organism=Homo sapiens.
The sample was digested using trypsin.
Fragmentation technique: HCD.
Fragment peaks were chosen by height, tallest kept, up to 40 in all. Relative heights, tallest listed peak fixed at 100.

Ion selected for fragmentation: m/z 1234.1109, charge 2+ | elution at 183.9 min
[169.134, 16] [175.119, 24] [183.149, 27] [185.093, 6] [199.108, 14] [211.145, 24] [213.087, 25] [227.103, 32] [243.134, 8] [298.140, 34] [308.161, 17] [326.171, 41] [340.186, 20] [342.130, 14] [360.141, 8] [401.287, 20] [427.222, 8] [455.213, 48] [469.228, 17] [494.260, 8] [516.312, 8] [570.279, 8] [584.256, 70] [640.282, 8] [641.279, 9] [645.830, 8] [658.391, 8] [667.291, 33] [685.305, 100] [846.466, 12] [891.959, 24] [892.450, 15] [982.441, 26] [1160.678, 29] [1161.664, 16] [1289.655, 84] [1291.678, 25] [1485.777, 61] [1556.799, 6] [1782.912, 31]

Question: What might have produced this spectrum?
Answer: DPLEETPEAPVPTNMSTAADLLR 0.99

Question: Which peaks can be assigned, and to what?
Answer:
175.119  y_1
183.149  int. PL-28
185.093  a_2
199.108  int. TP
211.145  int. PL
213.087  b_2
227.103  int. PE
243.134  int. LE
298.140  int. PEA
308.161  b_3-18
326.171  b_3
340.186  int. PLE
342.130  int. EET-18
360.141  int. EET
401.287  y_3
427.222  a_4
455.213  b_4
469.228  int. PLEE
494.260  int. PEAPV
516.312  y_4
570.279  int. PLEET
584.256  b_5
658.391  y_6
667.291  b_6-18
685.305  b_6
846.466  y_8
891.959  y_17^2
982.441  b_9
1289.655  y_12
1485.777  y_14
1556.799  y_15
1782.912  y_17

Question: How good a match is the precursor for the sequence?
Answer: We calculate m/z 1234.1047, so the error is +5.0 ppm.

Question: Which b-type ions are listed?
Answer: b2, b3, b4, b5, b6 and b9.

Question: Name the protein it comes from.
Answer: Tensin-2 (TNS2, Q63HR2), residues 1249 to 1271.

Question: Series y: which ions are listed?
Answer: y1, y3, y4, y6, y8, y12, y14, y15 and y17.